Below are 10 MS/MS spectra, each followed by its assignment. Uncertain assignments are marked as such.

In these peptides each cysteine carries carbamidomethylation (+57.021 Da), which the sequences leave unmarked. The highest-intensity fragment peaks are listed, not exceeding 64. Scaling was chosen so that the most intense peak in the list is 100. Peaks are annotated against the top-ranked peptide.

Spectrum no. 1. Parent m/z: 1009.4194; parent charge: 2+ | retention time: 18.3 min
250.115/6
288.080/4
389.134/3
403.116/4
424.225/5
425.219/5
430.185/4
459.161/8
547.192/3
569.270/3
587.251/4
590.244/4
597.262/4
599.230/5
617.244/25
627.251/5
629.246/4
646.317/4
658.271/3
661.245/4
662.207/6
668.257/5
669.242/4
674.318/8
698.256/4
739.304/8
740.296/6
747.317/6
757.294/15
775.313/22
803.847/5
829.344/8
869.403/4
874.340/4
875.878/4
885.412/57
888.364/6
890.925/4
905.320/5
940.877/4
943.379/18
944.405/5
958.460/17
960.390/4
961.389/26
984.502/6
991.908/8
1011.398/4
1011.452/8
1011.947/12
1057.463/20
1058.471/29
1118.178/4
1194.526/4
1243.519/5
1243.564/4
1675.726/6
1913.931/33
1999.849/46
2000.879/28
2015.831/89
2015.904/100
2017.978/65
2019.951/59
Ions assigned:
- y3 +NYK, 424.23
- y5 +SY, 674.32
- y7 +PN, 885.41
- y9 +GD, 1057.46
- b6, 617.24
- b8 +SA, 775.31
- b9 +W, 961.39
- y4-H2O, 569.27
- y15-NH3(2+), 829.34
- b6-H2O, 599.23
- b9-H2O, 943.38
- a8, 747.32
- internal-DDGT, 389.13
- internal-PNSYNY, 739.30
Peptide candidates: {"DIDDGTSAWGDPNSYNYK": "90%"}
Modified residues: none | Theoretical neutral mass: 2016.8337 Da | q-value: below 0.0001 | Measured neutral mass: 2016.824 Da | Stretches of unproven order: D1-T6, S7-A8, G10-D11, P12-N13, S14-Y15, N16-K18

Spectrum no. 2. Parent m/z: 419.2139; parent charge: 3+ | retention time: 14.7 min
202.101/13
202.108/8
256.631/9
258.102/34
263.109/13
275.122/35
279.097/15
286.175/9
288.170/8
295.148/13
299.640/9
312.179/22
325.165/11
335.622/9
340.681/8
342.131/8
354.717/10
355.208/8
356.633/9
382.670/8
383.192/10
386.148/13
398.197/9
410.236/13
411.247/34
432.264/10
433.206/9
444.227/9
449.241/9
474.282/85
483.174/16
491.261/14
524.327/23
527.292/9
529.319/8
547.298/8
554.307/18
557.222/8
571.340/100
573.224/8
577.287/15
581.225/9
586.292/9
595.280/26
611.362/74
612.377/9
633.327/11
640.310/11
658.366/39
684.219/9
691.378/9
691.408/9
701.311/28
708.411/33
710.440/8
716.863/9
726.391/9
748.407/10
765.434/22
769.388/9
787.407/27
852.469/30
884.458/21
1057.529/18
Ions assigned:
- y3 +WLR, 474.28
- y4 +P, 571.34
- y4(2+), 286.18
- y5 +S, 658.37
- y6 +E, 787.41
- y7 +P, 884.46
- y8(2+) +P, 491.26
- b2 +HH, 275.12
- b5(2+) +PPE, 299.64
- y4-NH3, 554.31
- y6-H2O, 769.39
Peptide candidates: {"HHPPESPWLR": "99%"}
Modified residues: none | Theoretical neutral mass: 1254.6258 Da | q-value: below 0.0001 | Measured neutral mass: 1254.620 Da | Stretches of unproven order: W8-R10

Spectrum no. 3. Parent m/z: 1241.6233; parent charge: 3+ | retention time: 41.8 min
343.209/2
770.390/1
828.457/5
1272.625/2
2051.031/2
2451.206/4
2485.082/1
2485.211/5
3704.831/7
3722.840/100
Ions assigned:
- y3 +PAR, 343.21
- y8, 828.46
- y23, 2451.21
- b12, 1272.63
- b15(2+) +PGL, 770.39
- b20, 2051.03
- p, 3722.84
Peptide candidates: {"REPSFASPASLEPGLPSDVLFTSTCTFPSSTLPAR": "60%", "something unlisted": "40%"}
Measured neutral mass: 3721.848 Da

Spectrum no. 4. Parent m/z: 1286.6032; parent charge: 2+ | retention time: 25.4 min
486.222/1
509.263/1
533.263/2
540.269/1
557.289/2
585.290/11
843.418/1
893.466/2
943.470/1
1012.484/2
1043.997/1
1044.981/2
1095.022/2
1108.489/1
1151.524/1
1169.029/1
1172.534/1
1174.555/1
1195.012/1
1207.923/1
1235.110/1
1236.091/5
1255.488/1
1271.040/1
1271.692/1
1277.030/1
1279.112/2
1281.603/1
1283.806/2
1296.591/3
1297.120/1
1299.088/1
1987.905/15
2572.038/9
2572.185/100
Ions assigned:
- y4, 533.26
- y18, 1987.91
- y19(2+) +V, 1044.00
- y20(2+) +E, 1108.49
- y21(2+) +Q, 1172.53
- b4, 486.22
- b5 +V, 585.29
- b10, 1012.48
- a5, 557.29
- p, 2572.19
Peptide candidates: {"LDQEVPGTTAGPEQATEEWETQR": "90%"}
Modified residues: none | Theoretical neutral mass: 2571.1725 Da | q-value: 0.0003 | Measured neutral mass: 2571.192 Da | Stretches of unproven order: L1-D2, P6-A10, G11-W19, E20-R23

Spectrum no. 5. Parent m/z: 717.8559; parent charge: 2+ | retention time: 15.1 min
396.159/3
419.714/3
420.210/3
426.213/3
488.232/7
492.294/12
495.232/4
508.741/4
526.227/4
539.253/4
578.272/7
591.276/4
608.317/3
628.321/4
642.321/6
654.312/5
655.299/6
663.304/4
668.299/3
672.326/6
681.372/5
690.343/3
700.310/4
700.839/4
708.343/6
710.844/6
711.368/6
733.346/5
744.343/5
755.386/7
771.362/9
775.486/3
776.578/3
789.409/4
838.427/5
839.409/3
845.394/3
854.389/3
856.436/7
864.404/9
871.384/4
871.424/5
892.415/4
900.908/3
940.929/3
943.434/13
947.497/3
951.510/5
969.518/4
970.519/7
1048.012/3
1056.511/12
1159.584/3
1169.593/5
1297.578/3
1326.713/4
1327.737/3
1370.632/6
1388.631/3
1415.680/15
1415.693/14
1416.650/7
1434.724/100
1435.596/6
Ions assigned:
- y4, 488.23
- y8, 943.43
- y9 +L, 1056.51
- y10 +L, 1169.59
- b4, 492.29
- b8, 947.50
- b10 +PD, 1159.58
- y6-H2O, 700.31
- p, 1434.72
Peptide candidates: {"HQLLPQETPDEK": "90%"}
Modified residues: none | Theoretical neutral mass: 1433.7151 Da | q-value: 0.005 | Measured neutral mass: 1433.697 Da | Stretches of unproven order: H1-Q2, P5-T8, P9-D10, E11-K12

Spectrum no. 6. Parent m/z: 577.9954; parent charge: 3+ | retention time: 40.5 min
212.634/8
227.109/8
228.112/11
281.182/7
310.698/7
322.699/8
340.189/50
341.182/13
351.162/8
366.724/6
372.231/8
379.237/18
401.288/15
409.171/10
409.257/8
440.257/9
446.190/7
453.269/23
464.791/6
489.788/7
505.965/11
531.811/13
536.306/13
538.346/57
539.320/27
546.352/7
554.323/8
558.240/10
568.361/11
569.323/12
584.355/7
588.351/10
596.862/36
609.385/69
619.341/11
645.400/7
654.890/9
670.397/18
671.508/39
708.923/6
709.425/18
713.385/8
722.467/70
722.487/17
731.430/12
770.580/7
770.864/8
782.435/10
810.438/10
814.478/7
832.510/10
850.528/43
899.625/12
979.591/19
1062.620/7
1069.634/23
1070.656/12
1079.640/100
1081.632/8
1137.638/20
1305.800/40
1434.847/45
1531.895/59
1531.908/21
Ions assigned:
- y3 +LLR, 401.29
- y4 +H, 538.35
- y5 +A, 609.39
- y6 +L, 722.47
- y7 +Q, 850.53
- y9 +TQ, 1079.64
- y10(2+) +I, 596.86
- y11 +L, 1305.80
- y12 +E, 1434.85
- y13 +P, 1531.90
- y9-NH3(2+), 531.81
- y10-NH3(2+), 588.35
- y12-H2O(2+), 708.92
- b4-H2O, 409.17
- internal-PEL, 340.19
- internal-PELI, 453.27
- internal-PELIT, 554.32
Peptide candidates: {"EAPELITQQLAHLLR": "99%"}
Modified residues: none | Theoretical neutral mass: 1730.9679 Da | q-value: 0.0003 | Measured neutral mass: 1730.964 Da | Stretches of unproven order: E1-A2, T7-Q8, L13-R15

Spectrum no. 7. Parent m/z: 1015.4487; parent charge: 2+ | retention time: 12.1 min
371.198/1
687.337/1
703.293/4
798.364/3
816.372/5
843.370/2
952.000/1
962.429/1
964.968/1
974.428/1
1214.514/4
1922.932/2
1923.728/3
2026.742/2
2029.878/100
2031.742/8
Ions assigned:
- y3 +HSK, 371.20
- y10, 1214.51
- y15(2+), 843.37
- b7, 703.29
- b8 +I, 816.37
- b8-H2O, 798.36
- p, 2029.88
Peptide candidates: {"SQEGTAEIPAECQEEHSK": "60%", "something unlisted": "40%"}
Measured neutral mass: 2028.883 Da

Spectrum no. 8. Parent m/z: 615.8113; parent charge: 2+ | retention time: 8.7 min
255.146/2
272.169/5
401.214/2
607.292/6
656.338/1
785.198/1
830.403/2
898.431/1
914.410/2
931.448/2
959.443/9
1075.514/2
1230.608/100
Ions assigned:
- y2 +PR, 272.17
- y3 +E, 401.21
- b8, 830.40
- b9 +E, 959.44
- y2-NH3, 255.15
- a9, 931.45
- p-NH3(2+), 607.29
- p, 1230.61
Peptide candidates: {"RLGTGESEEPR": "60%", "something unlisted": "40%"}
Measured neutral mass: 1229.608 Da

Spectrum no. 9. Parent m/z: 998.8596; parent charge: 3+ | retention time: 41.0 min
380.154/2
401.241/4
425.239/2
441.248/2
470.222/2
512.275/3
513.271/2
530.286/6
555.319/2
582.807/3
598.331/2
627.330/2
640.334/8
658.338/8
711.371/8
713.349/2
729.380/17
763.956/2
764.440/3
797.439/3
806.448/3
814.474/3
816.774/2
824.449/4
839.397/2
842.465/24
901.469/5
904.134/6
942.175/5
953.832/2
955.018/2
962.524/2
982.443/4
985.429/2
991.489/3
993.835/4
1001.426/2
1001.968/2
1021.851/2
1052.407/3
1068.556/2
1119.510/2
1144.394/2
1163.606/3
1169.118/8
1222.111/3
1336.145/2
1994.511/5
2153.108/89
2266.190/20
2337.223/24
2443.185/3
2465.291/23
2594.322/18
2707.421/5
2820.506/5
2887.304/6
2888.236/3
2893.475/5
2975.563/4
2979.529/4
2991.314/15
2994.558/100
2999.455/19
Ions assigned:
- y10(2+), 582.81
- y19, 2153.11
- y20 +L, 2266.19
- y21 +A, 2337.22
- y21(2+), 1169.12
- y22 +Q, 2465.29
- y23 +E, 2594.32
- y24 +L, 2707.42
- y25 +I, 2820.51
- b4, 401.24
- b5 +E, 530.29
- b6 +Q, 658.34
- b7 +A, 729.38
- b8 +L, 842.47
- y19-NH3(2+), 1068.56
- b5-H2O, 512.28
- b6-H2O, 640.33
- b7-H2O, 711.37
- b8-H2O, 824.45
- a8, 814.47
- p, 2994.56
Peptide candidates: {"SSILEQALPNDILFSTTPPYHSTLPPR": "90%"}
Modified residues: none | Theoretical neutral mass: 2993.5498 Da | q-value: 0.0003 | Measured neutral mass: 2993.557 Da | Stretches of unproven order: P9-T17, P18-R27

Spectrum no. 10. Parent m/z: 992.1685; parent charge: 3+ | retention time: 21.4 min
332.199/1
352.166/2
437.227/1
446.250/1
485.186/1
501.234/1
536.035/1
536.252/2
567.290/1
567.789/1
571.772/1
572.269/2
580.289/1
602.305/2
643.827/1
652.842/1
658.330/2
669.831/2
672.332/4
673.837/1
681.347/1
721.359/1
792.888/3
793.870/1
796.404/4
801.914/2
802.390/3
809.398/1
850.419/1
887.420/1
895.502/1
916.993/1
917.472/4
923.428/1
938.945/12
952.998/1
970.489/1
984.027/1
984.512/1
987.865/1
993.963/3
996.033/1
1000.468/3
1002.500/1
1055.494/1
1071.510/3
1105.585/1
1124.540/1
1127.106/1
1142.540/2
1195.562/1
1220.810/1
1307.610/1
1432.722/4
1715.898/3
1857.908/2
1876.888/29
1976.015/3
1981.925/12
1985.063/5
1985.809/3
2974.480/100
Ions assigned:
- y10, 1000.47
- y11 +A, 1071.51
- y11(2+), 536.25
- y12 +A, 1142.54
- y12(2+), 571.77
- y15(2+) +SLV, 721.36
- b7, 796.40
- b12(2+), 602.31
- b13(2+) +T, 652.84
- b14(2+) +G, 681.35
- b15 +A, 1432.72
- b19(2+), 916.99
- y12-H2O, 1124.54
- b13-H2O(2+), 643.83
- b14-H2O(2+), 672.33
- b17-NH3(2+), 802.39
- b18-H2O, 1715.90
- p, 2974.48
Peptide candidates: {"RPGNEELPPAAATGATSLVAAPHSSSSSPSK": "90%"}
Modified residues: none | Theoretical neutral mass: 2973.4792 Da | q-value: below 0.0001 | Measured neutral mass: 2973.484 Da | Stretches of unproven order: R1-L7, P8-A12, S17-V19, P22-K31

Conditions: Species of origin: Mus musculus. Proteins interacting with YBX1 were immunoprecipitated from total lysate of mouse bone marrow myeloma cells using a YBX1 antibody and identified by mass spectrometry. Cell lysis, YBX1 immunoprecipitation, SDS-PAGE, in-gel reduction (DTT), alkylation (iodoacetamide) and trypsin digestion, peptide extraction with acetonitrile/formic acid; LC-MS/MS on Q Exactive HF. Sample details: material: bone marrow myeloma cells; treatment: immunoprecipitation with anti-YBX1 antibody; extract: YBX1 immunoprecipitate, in-gel trypsin digest. The proteins underwent trypsin digestion. Instrument used: Q Exactive HF. Fragmentation used: CID.